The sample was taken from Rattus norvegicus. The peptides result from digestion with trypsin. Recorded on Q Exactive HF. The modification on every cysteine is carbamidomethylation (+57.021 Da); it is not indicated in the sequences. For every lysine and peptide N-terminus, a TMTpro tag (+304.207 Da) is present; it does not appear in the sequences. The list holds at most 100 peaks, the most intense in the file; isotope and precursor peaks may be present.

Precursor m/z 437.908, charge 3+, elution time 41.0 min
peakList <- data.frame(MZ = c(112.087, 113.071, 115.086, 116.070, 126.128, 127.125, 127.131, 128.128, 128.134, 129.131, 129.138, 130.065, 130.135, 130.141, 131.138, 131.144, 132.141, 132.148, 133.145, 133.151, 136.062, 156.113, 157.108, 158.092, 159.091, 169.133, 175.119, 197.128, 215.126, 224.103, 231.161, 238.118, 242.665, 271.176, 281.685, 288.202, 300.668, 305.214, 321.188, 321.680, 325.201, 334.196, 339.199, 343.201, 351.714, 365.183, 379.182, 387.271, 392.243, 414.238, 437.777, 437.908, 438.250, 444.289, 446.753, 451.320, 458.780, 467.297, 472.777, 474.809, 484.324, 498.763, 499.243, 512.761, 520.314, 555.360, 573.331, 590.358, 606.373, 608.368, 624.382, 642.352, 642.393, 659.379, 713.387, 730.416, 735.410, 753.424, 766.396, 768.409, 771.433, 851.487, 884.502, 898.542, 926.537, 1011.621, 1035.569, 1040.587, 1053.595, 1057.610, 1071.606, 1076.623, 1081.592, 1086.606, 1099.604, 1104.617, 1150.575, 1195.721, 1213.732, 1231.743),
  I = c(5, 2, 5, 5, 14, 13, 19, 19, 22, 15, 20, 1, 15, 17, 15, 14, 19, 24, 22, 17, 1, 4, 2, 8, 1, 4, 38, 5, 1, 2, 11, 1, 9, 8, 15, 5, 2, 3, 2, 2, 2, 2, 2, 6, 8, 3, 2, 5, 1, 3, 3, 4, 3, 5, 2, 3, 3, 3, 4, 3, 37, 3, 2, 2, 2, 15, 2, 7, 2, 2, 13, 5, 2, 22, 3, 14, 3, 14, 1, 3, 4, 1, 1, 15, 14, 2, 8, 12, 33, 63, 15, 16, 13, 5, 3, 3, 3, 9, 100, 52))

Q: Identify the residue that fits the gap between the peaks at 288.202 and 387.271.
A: The step is 99.069; valine (V) has residue mass 99.068 and matches it.

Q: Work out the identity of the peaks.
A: 112.087 immonium R-NH3, 126.128 tag reporter, 127.125 tag reporter, 127.131 tag reporter, 128.128 tag reporter, 128.134 tag reporter, 129.131 tag reporter, 129.138 tag reporter, 130.135 tag reporter, 130.141 tag reporter, 131.138 tag reporter, 131.144 tag reporter, 132.141 tag reporter, 132.148 tag reporter, 133.145 tag reporter, 133.151 tag reporter, 157.108 y1-H2O, 158.092 y1-NH3, 175.119 y1, 231.161 b1++, 242.665 y4++, 271.176 y2-NH3, 288.202 y2, 305.214 tag ion, 379.182 b3++, 387.271 y3, 414.238 b5-H3PO4++, 437.908 p+++, 467.297 y4-NH3, 484.324 y4, 512.761 b6++, 520.314 b7-H3PO4++, 555.360 y5, 573.331 b2-NH3, 590.358 b2, 624.382 y6-H3PO4, 659.379 b3-H3PO4, 730.416 b4-H3PO4, 753.424 y7-H3PO4, 926.537 b6-H3PO4

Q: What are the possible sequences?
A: RES[Phospho]APVIR (confidence 0.99)

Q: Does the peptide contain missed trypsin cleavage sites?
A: The enzyme failed to cut after R1, giving a count of 1.

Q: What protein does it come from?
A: KN motif and ankyrin repeat domains 4 (Kank4, D4A6X3), residues 544 to 551.